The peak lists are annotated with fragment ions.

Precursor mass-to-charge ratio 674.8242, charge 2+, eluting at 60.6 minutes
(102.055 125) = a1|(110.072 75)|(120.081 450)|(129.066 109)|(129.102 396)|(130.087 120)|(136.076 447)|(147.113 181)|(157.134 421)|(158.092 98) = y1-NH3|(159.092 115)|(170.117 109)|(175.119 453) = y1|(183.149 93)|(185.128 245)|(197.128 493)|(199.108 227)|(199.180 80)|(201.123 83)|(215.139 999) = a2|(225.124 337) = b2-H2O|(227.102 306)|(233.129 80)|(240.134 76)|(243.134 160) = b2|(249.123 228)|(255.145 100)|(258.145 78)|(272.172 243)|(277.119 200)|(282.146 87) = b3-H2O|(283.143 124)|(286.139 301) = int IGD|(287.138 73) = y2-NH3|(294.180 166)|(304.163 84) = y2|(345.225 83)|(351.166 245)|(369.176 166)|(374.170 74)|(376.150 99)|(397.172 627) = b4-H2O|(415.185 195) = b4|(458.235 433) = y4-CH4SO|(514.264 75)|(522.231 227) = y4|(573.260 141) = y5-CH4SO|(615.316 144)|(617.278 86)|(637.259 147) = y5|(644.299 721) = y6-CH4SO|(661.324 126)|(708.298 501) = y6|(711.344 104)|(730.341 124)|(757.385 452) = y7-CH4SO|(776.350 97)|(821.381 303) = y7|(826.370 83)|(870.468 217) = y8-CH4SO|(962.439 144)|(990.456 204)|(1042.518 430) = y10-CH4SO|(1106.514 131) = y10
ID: EIGDLIADAM(ox)ER
Posterior probability: 0.99
Monoisotopic mass: 1347.6340 Da | Mass error: -0.1 ppm | Share of listed intensity explained: 50% | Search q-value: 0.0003 | Taxon: Phaeodactylum tricornutum

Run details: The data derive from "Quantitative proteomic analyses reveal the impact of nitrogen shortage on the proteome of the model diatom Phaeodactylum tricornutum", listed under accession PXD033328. Derived from Phaeodactylum tricornutum. The sample: strain: Pt1 CCMP2561; material: cells; time: 7 days. Digestion of the proteins employed trypsin. Instrument and fragmentation method: Q Exactive HF, HCD.